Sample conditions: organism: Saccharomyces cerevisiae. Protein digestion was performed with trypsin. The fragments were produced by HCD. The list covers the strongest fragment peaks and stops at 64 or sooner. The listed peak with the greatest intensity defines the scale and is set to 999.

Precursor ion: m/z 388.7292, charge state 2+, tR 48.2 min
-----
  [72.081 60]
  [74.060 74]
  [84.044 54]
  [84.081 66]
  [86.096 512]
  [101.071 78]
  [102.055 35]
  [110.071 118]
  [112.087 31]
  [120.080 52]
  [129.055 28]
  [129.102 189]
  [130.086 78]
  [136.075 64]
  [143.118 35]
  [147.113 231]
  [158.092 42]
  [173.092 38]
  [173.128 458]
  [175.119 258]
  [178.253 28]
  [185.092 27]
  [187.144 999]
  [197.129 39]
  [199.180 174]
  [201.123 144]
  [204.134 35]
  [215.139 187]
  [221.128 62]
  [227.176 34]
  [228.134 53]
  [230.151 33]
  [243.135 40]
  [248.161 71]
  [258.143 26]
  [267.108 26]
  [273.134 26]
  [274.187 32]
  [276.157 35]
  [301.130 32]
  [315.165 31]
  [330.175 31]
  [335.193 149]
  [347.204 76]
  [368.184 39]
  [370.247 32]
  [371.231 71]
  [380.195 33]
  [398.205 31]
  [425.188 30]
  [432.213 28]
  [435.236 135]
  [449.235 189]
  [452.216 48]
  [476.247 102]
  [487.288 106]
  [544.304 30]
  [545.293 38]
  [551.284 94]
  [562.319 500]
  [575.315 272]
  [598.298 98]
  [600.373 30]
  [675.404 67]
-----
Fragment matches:
y1 +K	147.113
y2 +T	248.161
y3 +S	335.193
y4 +N	449.235
y5 +I	562.319
y6 +L	675.404
b2 +TL	215.139
y1-H2O	129.102
y1-NH3	130.086
y2-H2O	230.151
y4-NH3	432.213
y5-H2O	544.304
y5-NH3	545.293
b2-H2O	197.129
a1	74.060
a2	187.144
int LI-CO	199.180
int LI	227.176
int IN	228.134
int INS	315.165
immonium K-NH3	84.081
immonium L/I	86.096
Top candidate: TLINSTK 0.99
Cleavages seen: 6 of 6 | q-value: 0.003 | Precursor neutral mass: 775.444 Da